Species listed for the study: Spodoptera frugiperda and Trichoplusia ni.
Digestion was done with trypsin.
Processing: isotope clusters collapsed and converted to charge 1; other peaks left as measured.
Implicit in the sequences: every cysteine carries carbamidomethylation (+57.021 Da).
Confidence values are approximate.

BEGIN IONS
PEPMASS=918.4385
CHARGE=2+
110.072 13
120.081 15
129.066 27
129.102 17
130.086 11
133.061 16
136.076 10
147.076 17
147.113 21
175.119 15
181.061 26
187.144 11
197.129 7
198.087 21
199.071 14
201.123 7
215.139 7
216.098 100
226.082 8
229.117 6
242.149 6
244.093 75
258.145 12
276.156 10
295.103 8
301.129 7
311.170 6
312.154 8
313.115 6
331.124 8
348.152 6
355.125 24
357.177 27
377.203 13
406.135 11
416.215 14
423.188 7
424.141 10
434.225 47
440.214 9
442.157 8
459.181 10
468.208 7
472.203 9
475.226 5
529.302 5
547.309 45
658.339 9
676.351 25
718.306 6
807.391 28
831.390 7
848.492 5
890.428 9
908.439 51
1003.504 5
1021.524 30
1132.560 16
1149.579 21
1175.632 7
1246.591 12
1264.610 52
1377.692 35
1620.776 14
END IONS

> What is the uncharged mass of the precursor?
Multiplying (m/z − 1.00728) by 2 gives a neutral mass of 1834.862 Da.

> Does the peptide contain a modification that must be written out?
Yes, the peptide is modified: deamidation on N3.

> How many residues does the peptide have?
It contains 16 residues.

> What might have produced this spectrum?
{"SQN[+0.9840]QIDQLTMELGTEK": "high"}

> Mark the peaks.
216.10: b2
244.09: int. QN[+0.9840]
1264.61: y11
908.44: y8
434.23: y4
547.31: y5
1377.69: y12
1021.52: y9
807.39: y7
357.18: int. N[+0.9840]QI
676.35: y6
198.09: b2-H2O
147.11: y1
1149.58: y10
129.10: y1-H2O
1132.56: y10-NH3
1620.78: y14
416.22: y4-H2O
199.07: b2-NH3
377.20: y3
258.15: y2-H2O
1246.59: y11-H2O
187.14: int. LT-CO
130.09: y1-NH3
459.18: b4
276.16: y2
890.43: y8-H2O
472.20: int. N[+0.9840]QID
658.34: y6-H2O
442.16: b4-NH3
331.12: b3
201.12: int. ID-CO
197.13: int. LT-H2O
215.14: int. LT
242.15: int. QI
313.12: b3-H2O
229.12: int. ID
529.30: y5-H2O
1003.50: y9-H2O

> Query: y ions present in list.
y1, y2, y3, y4, y5, y6, y7, y8, y9, y10, y11, y12 and y14.

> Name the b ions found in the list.
b2, b3 and b4.